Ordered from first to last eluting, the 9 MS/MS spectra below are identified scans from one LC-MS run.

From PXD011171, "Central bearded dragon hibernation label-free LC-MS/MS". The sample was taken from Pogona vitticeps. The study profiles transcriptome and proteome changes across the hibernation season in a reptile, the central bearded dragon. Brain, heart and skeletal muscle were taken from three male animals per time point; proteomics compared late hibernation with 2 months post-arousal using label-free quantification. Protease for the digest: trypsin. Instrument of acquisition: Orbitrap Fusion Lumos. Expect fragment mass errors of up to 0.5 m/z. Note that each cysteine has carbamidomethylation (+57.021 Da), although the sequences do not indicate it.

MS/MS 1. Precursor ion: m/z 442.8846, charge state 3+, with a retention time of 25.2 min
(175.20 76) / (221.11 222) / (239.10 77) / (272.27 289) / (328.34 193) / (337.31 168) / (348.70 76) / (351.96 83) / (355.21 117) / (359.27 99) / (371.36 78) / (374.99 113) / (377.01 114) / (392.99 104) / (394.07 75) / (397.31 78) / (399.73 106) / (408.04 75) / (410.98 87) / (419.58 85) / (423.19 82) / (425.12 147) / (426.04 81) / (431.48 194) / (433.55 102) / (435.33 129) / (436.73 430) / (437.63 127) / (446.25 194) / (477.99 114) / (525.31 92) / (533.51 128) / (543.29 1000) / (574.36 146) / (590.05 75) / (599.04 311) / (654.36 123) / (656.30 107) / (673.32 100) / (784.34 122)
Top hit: KHSSESQPSSPR
Match probability: 99%
Identified fragments:
* 175.20 = y1
* 359.27 = y3
* 446.25 = y4
* 543.29 = y5
* 656.30 = b6
* 784.34 = b7
* 392.99 = b7^2+
* 525.31 = y5-H2O
* 654.36 = y6-NH3
* 435.33 = y8-H2O^2+
* 423.19 = b4-NH3
* 272.27 = y2 or y5^2+
* 436.73 = parent-H2O^3+

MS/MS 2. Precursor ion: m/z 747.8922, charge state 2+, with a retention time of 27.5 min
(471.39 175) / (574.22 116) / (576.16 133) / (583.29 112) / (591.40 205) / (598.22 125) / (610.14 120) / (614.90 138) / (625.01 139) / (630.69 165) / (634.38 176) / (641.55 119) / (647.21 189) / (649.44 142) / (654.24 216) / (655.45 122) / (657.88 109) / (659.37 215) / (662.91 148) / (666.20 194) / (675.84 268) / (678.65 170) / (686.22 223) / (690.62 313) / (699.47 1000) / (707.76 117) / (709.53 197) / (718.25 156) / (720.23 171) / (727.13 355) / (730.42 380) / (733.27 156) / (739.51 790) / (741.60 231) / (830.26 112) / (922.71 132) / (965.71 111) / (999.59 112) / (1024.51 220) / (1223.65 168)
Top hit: SAQSREHVEKAPR
Match probability: 90%
Identified fragments:
* 471.39 = y4
* 699.47 = y6
* 965.71 = y8
* 659.37 = b6
* 1024.51 = b9
* 1223.65 = b11

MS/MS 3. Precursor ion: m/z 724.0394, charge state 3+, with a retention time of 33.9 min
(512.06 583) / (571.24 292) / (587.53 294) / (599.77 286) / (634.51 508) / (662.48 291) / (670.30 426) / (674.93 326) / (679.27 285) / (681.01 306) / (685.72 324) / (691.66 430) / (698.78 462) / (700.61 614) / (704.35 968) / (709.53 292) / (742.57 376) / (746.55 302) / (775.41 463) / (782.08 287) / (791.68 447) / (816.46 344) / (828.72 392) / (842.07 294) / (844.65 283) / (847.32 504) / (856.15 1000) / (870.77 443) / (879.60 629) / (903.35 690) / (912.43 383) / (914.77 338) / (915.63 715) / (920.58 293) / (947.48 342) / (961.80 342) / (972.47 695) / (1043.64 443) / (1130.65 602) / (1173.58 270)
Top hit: CGSKDNIKHSAGGGNVQIVTK
Match probability: 99%
Identified fragments:
* 915.63 = y9
* 972.47 = y10
* 1043.64 = y11
* 1130.65 = y12
* 634.51 = y13^2+
* 698.78 = y14^2+
* 662.48 = b6
* 775.41 = b7
* 599.77 = b11^2+
* 685.72 = b14^2+
* 742.57 = b15^2+
* 856.15 = b17^2+
* 912.43 = b18^2+
* 571.24 = b17^3+ or y5-NH3

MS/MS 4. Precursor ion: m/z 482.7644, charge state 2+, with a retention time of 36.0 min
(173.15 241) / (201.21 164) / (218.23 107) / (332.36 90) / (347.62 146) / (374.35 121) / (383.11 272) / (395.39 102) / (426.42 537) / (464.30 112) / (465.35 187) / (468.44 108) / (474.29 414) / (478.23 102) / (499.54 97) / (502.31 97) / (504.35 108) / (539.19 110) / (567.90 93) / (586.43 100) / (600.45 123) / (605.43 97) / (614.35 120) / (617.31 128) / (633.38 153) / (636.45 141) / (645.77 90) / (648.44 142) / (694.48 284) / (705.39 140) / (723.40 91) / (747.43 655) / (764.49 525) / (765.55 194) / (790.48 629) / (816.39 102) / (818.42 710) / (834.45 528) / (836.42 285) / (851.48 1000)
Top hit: LSFRENAK
Match probability: 99%
Identified fragments:
* 218.23 = y2
* 332.36 = y3
* 617.31 = y5
* 764.49 = y6
* 851.48 = y7
* 426.42 = y7^2+
* 201.21 = b2
* 504.35 = b4
* 633.38 = b5
* 747.43 = b6
* 818.42 = b7
* 834.45 = y7-NH3
* 173.15 = a2
* 605.43 = a5
* 765.55 = y6 iso1

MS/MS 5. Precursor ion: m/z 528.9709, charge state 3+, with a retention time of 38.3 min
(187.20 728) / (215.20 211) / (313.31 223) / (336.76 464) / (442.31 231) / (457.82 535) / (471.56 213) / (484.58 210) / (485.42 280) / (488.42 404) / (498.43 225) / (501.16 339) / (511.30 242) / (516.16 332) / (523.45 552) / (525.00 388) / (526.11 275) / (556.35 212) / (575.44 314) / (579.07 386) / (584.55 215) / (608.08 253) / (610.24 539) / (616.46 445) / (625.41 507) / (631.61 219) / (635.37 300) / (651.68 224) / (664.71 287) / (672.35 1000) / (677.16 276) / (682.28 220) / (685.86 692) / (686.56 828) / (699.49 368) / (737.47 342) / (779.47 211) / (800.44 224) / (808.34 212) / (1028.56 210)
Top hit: DVTLKKDLPTQQAK
Match probability: 99%
Identified fragments:
* 575.44 = y5
* 672.35 = y6
* 336.76 = y6^2+
* 1028.56 = y9
* 579.07 = y10^2+
* 635.37 = y11^2+
* 685.86 = y12^2+
* 215.20 = b2
* 800.44 = b7
* 556.35 = b10^2+
* 677.16 = y12-H2O^2+
* 187.20 = a2
* 523.45 = parent-H2O^3+

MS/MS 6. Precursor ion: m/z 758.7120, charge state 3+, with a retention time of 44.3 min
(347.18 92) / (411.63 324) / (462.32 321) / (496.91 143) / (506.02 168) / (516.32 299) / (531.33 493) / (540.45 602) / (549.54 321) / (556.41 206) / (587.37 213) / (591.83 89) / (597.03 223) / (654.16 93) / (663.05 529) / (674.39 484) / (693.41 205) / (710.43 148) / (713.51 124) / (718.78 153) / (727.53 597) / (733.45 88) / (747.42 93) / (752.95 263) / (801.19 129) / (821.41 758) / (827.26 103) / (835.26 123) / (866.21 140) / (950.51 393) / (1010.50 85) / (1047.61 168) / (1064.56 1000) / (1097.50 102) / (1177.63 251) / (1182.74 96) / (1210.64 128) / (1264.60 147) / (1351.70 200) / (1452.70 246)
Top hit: RLTGQHETSSINEFSAGVANR
Match probability: 99%
Identified fragments:
* 516.32 = y5
* 587.37 = y6
* 674.39 = y7
* 821.41 = y8
* 950.51 = y9
* 1064.56 = y10
* 1177.63 = y11
* 1264.60 = y12
* 1351.70 = y13
* 1452.70 = y14
* 556.41 = b5
* 693.41 = b6
* 347.18 = b6^2+
* 462.32 = b8^2+
* 1010.50 = b9
* 506.02 = b9^2+
* 1097.50 = b10
* 549.54 = b10^2+
* 1210.64 = b11
* 663.05 = b12^2+
* 727.53 = b13^2+
* 801.19 = b14^2+
* 540.45 = b10-H2O^2+
* 597.03 = b11-H2O^2+
* 411.63 = b7^2+ or y8^2+
* 752.95 = parent-H2O^3+

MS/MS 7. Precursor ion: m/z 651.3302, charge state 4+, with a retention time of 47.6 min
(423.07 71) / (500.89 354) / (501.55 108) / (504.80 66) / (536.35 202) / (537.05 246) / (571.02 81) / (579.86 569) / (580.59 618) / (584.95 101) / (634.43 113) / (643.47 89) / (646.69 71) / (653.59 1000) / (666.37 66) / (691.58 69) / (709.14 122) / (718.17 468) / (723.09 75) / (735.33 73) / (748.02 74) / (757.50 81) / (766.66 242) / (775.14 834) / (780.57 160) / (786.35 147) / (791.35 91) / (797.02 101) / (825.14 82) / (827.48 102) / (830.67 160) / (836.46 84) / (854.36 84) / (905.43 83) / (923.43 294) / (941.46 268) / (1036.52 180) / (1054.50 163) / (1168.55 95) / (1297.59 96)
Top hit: LTGQHETSSINEFSAGVANRGASIR
Match probability: 99%
Identified fragments:
* 423.07 = y8^2+
* 500.89 = y10^2+
* 536.35 = y11^2+
* 579.86 = y12^2+
* 653.59 = y13^2+
* 718.17 = y14^2+
* 775.14 = y15^2+
* 735.33 = y21^3+
* 797.02 = y23^3+
* 666.37 = b6
* 854.36 = b8
* 941.46 = b9
* 1054.50 = b10
* 1168.55 = b11
* 584.95 = b11^2+
* 1297.59 = b12
* 723.09 = b13^2+
* 827.48 = y8-NH3
* 571.02 = y12-H2O^2+
* 836.46 = b8-H2O
* 923.43 = b9-H2O
* 1036.52 = b10-H2O
* 757.50 = b14-H2O^2+
* 830.67 = b16^2+ or y24^3+

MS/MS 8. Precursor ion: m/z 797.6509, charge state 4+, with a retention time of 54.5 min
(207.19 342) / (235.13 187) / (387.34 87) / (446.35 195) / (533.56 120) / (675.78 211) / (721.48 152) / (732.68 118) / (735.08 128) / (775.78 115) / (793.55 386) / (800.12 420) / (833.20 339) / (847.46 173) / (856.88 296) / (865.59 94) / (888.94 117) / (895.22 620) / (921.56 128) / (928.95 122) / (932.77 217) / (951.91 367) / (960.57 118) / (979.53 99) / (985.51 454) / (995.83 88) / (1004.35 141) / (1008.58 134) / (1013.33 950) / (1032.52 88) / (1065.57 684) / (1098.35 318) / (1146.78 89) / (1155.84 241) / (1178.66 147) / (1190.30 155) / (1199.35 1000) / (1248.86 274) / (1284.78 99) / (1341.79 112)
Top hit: AYTGLDAVSDGLPAKGSYDQIGSEAFKPTTK
Match probability: 99%
Identified fragments:
* 446.35 = y4
* 721.48 = y6
* 921.56 = y8
* 1008.58 = y9
* 1065.57 = y10
* 533.56 = y10^2+
* 1178.66 = y11
* 928.95 = y17^2+
* 1013.33 = y19^2+
* 675.78 = y19^3+
* 1098.35 = y21^2+
* 732.68 = y21^3+
* 1155.84 = y22^2+
* 1199.35 = y23^2+
* 800.12 = y23^3+
* 1248.86 = y24^2+
* 833.20 = y24^3+
* 1341.79 = y26^2+
* 895.22 = y26^3+
* 951.91 = y28^3+
* 985.51 = y29^3+
* 235.13 = b2
* 1146.78 = y22-H2O^2+
* 1032.52 = b11-H2O
* 207.19 = a2
* 932.77 = y27^3+ or b19-H2O^2+
* 1190.30 = y23-H2O^2+ or b24-NH3^2+

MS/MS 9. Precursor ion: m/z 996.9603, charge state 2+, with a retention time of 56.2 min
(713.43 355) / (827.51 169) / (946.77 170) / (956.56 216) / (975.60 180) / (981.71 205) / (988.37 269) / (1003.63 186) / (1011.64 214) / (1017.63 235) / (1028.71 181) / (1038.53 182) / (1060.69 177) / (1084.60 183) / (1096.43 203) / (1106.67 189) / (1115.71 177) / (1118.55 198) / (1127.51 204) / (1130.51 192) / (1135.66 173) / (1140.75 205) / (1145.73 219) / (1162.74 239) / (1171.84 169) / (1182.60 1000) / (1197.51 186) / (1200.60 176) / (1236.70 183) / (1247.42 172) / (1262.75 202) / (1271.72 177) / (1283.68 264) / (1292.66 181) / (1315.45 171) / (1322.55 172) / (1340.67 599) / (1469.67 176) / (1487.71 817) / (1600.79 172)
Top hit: M(ox)ASSIFGTPEENPPSWAR
Match probability: 90%
Identified fragments:
* 713.43 = y6
* 827.51 = y7
* 956.56 = y8
* 1182.60 = y10
* 1283.68 = y11
* 1340.67 = y12
* 1487.71 = y13
* 1600.79 = y14